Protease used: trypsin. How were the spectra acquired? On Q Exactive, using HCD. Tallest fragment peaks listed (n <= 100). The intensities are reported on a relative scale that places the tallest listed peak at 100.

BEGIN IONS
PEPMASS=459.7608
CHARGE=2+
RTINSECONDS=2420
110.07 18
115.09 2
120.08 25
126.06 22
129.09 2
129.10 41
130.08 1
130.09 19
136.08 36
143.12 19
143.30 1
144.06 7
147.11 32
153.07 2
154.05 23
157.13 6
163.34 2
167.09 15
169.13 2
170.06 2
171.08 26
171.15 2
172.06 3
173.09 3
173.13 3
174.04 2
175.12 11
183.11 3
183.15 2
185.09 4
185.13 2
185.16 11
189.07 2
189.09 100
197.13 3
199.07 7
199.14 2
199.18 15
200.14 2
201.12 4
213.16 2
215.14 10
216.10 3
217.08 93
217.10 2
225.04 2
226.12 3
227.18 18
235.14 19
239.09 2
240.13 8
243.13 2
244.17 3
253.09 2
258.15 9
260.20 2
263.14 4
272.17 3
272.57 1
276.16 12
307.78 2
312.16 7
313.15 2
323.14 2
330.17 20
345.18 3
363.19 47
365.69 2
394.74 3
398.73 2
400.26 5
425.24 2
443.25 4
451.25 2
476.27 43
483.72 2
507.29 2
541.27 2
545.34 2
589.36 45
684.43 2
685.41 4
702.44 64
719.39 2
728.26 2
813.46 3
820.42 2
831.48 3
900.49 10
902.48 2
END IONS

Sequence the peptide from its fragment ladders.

The precursor m/z of 459.7608 at charge 2+ translates to a neutral mass of 917.507 Da.

For the y series, read from the C-terminus and start from water plus a proton (19.018):
y1 147.11: +128.09 = K
y2 276.16: +129.05 = E
y3 363.19: +87.03 = S
y4 476.27: +113.08 = L/I
y5 589.36: +113.09 = L/I
y6 702.44: +113.08 = L/I
y7 831.48: +129.04 = E
Whole peptide (MH+) minus the last y ion: 87.03 = S

Series: b; read from: N-terminus; start: a proton (1.007):
b2 217.08: +216.07 = a gap that may be D + T, or E + S (this step gives no order)
b3 330.17: +113.09 = L/I
b4 443.25: +113.08 = L/I

The peptide in the match is SELLLSEK, at 917.507 Da by calculation. Note that the steps do not separate L from I.

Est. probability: 0.99
Ions assigned:
mz,ion
147.11,y1
276.16,y2
363.19,y3
476.27,y4
589.36,y5
702.44,y6
831.48,y7
217.08,b2
330.17,b3
443.25,b4
129.10,y1-H2O
130.09,y1-NH3
258.15,y2-H2O
345.18,y3-H2O
684.43,y6-H2O
813.46,y7-H2O
199.07,b2-H2O
312.16,b3-H2O
425.24,b4-H2O
189.09,a2
451.25,p-NH3²⁺
173.13,internal-LS-CO
183.11,internal-LS-H2O
199.18,internal-LL-CO
201.12,internal-LS
215.14,internal-EL-CO
227.18,internal-LL
243.13,internal-EL